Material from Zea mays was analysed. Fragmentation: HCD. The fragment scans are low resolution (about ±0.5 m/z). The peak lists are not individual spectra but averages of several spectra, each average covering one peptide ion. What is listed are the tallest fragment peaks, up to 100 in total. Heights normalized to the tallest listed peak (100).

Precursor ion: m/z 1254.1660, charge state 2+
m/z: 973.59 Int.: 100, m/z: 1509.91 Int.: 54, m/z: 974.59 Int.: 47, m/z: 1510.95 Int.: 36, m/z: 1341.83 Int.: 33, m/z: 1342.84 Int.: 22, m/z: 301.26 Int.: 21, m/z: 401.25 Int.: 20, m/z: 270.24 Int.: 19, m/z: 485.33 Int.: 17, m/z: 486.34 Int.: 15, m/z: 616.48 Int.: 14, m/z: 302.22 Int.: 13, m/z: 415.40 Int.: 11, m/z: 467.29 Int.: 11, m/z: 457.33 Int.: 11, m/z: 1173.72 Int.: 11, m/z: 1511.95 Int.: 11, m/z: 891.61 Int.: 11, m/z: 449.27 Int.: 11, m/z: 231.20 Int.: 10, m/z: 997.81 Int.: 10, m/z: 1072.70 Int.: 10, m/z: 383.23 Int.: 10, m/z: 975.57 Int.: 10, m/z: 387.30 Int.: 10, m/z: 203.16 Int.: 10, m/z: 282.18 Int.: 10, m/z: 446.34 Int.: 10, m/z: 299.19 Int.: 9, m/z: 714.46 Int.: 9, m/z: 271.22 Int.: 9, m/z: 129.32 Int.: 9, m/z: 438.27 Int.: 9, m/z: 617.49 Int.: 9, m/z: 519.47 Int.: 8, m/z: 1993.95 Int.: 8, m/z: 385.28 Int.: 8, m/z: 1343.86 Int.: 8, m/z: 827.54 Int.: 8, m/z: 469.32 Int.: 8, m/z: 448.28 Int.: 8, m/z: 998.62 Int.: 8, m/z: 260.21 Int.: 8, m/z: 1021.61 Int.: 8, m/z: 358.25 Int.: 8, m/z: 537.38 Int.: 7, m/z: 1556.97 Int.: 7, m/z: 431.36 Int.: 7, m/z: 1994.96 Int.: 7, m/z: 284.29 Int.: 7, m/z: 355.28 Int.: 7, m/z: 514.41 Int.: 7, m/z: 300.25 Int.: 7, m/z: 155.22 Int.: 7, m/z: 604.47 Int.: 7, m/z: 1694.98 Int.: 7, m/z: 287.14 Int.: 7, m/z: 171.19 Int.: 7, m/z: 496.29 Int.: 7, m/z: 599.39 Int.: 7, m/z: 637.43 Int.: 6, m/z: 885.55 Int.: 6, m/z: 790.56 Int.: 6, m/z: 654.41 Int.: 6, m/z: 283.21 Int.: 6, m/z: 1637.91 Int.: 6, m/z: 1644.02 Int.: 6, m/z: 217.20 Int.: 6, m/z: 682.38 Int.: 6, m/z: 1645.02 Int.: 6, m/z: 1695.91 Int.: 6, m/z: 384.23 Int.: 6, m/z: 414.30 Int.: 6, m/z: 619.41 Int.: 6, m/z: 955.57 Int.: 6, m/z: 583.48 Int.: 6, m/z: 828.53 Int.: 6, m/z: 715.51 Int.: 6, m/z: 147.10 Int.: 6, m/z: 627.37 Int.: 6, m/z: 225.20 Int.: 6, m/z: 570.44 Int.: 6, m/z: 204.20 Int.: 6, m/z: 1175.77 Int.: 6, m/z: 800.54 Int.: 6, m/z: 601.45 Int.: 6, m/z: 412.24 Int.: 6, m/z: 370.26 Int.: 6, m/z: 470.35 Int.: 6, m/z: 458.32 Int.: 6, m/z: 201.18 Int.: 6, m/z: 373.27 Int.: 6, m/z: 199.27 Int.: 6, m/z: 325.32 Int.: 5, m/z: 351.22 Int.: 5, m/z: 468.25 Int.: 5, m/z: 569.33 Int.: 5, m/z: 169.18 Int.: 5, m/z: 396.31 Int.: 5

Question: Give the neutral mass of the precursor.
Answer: 2506.317 Da, i.e. (m/z − 1.00728) × 2.

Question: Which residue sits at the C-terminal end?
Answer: Lysine (K)

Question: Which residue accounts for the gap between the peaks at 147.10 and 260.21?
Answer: For a gap of 113.11, the match is leucine or isoleucine (L/I), with residue mass 113.08.

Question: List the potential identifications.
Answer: VMIGLPTTGGAPAPATVPMEGLGELK
How sure: firm, 99%

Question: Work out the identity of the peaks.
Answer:
147.10 y1
260.21 y2
446.34 y4
616.48 y6
973.59 y9
1072.70 y10
1173.72 y11
1341.83 y13
1509.91 y15
1637.91 y17
1694.98 y18
1993.95 y21
997.81 y21²⁺
231.20 b2
401.25 b4
514.41 b5
998.62 b11
129.32 y1-H2O
599.39 y6-NH3
955.57 y9-H2O
383.23 b4-H2O
496.29 b5-H2O
203.16 a2
373.27 a4
583.48 a6
974.59 y9 M+1
1342.84 y13 M+1
1510.95 y15 M+1
1695.91 y18 M+1
1994.96 y21 M+1